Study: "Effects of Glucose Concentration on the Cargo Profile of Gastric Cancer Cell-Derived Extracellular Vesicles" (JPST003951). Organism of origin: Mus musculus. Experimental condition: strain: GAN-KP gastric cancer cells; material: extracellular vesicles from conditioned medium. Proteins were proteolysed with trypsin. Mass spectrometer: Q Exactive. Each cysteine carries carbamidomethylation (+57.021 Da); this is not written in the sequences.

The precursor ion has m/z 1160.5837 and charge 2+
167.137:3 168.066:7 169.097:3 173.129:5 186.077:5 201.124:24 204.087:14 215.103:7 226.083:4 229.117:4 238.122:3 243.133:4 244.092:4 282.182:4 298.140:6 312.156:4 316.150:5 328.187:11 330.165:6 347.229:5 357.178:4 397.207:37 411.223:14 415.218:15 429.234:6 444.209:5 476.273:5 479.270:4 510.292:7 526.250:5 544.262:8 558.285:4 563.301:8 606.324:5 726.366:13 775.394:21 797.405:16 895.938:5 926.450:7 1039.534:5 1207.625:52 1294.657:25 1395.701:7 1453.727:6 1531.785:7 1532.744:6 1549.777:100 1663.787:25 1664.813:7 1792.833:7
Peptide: VDISLENPGTSPALEAYSETVK
Confidence: almost certain
Other possibilities: -
Precursor mass error: +2.0 ppm; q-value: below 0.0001; From protein: Integrin alpha-2 (Itga2, Q62469); Location: 755-776; Stretches of unproven order: V1-D2, L5-N7, P8-G9, P12-A13, T20-K22
Ions assigned:
347.229 → y3
476.273 → y4
563.301 → y5
726.366 → y6
797.405 → y7
926.450 → y8
1039.534 → y9
1207.625 → y11
1294.657 → y12
1395.701 → y13
1549.777 → y15
775.394 → y15²⁺
215.103 → b2
328.187 → b3
415.218 → b4
1531.785 → y15-H2O
1532.744 → y15-NH3
397.207 → b4-H2O
510.292 → b5-H2O
169.097 → internal-PA
173.129 → internal-IS-CO
201.124 → internal-IS
226.083 → internal-EN-H2O
229.117 → internal-DI
243.133 → internal-LE
244.092 → internal-EN
282.182 → internal-PAL
298.140 → internal-DIS-H2O
312.156 → internal-SLE-H2O
316.150 → internal-DIS
330.165 → internal-SLE
357.178 → internal-LEN
411.223 → internal-PALE
429.234 → internal-DISL
444.209 → internal-SLEN